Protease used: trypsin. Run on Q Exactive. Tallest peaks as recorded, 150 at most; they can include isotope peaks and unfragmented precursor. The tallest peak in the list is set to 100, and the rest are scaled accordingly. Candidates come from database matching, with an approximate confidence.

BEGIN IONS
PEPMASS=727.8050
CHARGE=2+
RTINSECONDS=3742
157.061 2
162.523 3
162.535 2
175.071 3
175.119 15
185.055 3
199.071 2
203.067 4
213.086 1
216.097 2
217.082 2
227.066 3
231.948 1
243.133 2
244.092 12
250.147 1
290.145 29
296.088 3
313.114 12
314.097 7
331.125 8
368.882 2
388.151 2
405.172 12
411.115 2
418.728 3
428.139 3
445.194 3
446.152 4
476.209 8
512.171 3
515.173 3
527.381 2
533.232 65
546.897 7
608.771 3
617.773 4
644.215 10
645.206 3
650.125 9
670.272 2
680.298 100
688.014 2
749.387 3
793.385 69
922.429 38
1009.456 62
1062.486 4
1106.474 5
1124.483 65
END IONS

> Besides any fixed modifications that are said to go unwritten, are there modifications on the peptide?
Negative.

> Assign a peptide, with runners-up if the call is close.
DSQDSELFGADDR (confident)

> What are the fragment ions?
175.07 -> a2, 175.12 -> y1, 185.06 -> b2-H2O, 199.07 -> internal SE-H2O, 203.07 -> b2, 216.10 -> internal SQ, 217.08 -> internal SE, 243.13 -> internal EL, 244.09 -> internal QD, 290.15 -> y2, 313.11 -> b3-H2O, 314.10 -> b3-NH3, 331.13 -> b3, 388.15 -> y3-NH3, 405.17 -> y3, 428.14 -> b4-H2O, 445.19 -> internal DSEL, 446.15 -> b4, 476.21 -> y4, 515.17 -> b5-H2O, 533.23 -> y5, 617.77 -> y11-H2O++, 644.22 -> b6-H2O, 645.21 -> b6-NH3, 680.30 -> y6, 793.39 -> y7, 922.43 -> y8, 1009.46 -> y9, 1106.47 -> y10-H2O, 1124.48 -> y10

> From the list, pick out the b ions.
b2, b3 and b4.

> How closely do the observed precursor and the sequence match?
Theoretical m/z = 727.8051, thus error = -0.2 ppm.

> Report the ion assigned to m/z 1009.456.
m/z: 1009.456 | Ion: y9 | Description: the last 9 residues (SELFGADDR), charge 1+